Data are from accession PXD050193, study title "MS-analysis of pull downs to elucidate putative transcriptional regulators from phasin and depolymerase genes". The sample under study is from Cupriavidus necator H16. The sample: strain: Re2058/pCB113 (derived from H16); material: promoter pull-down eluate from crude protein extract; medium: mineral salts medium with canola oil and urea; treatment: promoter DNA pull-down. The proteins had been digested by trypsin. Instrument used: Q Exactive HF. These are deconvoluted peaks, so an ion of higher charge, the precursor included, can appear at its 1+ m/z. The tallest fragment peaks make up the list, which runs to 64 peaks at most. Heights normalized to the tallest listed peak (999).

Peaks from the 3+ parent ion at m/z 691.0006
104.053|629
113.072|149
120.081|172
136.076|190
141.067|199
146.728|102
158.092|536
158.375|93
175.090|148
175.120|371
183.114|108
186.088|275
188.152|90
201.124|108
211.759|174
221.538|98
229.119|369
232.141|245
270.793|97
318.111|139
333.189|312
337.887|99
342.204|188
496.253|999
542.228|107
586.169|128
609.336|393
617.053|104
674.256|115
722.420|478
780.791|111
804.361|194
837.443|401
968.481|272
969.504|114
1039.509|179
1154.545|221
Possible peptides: {"NATDSAMIIDAMDLLYTGR": 0.99}
Modifications: none; Chemical formula: C87H143N23O31S2; Monoisotopic mass: 2069.9762 Da; Precursor mass error: +1.8 ppm; Cleavages seen: 12 of 18; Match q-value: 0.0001; From protein: NYN domain-containing protein (H16_A3546, Q0K5W6); Residues: 78-96; Protein's organism: Cupriavidus necator; Precursor neutral mass: 2069.980 Da
Annotation: 104.053 immonium M; 136.076 immonium Y; 158.092 a2; 175.120 y1; 186.088 b2; 201.124 internal ID-CO; 229.119 internal ID; 232.141 y2; 318.111 internal DAM; 333.189 y3; 342.204 internal IID; 496.253 y4; 542.228 b6-H2O; 609.336 y5; 674.256 b7-NH3; 722.420 y6; 804.361 b8; 837.443 y7; 968.481 y8; 1039.509 y9; 1154.545 y10